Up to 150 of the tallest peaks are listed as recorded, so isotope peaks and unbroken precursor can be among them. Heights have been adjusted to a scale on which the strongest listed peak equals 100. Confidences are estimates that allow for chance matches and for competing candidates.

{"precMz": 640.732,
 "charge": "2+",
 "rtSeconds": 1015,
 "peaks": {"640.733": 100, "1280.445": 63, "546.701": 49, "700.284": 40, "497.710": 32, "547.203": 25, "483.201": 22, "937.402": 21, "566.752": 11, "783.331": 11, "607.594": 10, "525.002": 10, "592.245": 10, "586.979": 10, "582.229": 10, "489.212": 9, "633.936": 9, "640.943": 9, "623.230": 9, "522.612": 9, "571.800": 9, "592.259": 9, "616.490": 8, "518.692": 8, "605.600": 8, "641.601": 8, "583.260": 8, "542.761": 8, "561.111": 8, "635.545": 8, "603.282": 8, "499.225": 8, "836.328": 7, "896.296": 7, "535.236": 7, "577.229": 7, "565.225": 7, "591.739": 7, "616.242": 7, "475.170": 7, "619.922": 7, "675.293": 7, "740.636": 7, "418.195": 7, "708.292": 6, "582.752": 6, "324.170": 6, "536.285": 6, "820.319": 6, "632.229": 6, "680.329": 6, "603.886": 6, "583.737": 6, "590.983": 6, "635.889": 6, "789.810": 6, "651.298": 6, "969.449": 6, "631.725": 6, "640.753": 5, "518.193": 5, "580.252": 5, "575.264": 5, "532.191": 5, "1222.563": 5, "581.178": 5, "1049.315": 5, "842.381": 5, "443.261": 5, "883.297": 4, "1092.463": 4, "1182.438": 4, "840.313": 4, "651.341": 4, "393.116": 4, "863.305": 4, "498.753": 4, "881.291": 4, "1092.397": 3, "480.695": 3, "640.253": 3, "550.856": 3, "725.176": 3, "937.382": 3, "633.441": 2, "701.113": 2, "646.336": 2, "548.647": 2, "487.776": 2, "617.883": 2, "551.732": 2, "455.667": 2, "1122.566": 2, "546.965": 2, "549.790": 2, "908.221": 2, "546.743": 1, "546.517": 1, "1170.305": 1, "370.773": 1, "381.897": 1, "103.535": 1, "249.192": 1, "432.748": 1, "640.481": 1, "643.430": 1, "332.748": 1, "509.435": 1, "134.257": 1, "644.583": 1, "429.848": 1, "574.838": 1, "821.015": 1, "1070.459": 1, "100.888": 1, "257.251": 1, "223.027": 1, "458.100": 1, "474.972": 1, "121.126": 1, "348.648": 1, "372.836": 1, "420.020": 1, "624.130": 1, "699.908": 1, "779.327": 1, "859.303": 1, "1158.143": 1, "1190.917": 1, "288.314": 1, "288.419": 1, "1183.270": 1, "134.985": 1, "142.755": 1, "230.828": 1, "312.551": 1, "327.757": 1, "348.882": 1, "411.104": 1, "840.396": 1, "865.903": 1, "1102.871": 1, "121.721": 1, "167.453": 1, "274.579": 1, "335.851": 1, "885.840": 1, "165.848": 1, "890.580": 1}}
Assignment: GMGPGT(ph)PAGY(ph)GR
Estimated confidence: high
Mods: phosphorylation on T6 and phosphorylation on Y10; Calculated mass: 1279.4458 Da; Bonds covered: 7 of 11; Protein: Splicing factor, proline- and glutamine-rich (SFPQ, P23246); Protein positions: 682-693; Species: Homo sapiens
Marked peaks:
| m/z | ion |
|---|---|
| 393.12 | int. GPGT(ph) |
| 475.17 | y3 |
| 483.20 | b6-98 |
| 497.71 | y10-98^2+ |
| 518.19 | y9^2+ |
| 532.19 | y4 |
| 546.70 | y10^2+ |
| 547.20 | y10^2+ M+1 |
| 580.25 | b7-98 |
| 581.18 | b6 |
| 591.74 | precursor-98^2+ |
| 592.25 | precursor-98^2+ M+1 |
| 631.73 | precursor-18^2+ |
| 632.23 | precursor-17^2+ |
| 640.73 | precursor^2+ |
| 651.30 | b8-98 |
| 700.28 | y6 |
| 783.33 | y7-98 |
| 881.29 | y7 |
| 937.40 | y9-98 |
| 1049.32 | b10 |
| 1092.40 | y10 |
| 1280.45 | precursor |

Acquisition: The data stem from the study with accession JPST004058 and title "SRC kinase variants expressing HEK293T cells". Organism: Homo sapiens. Recorded for this sample: strain: HEK293T; material: cell lysate; extract: TiO2 phosphopeptide enrichment. Protein cleavage by trypsin.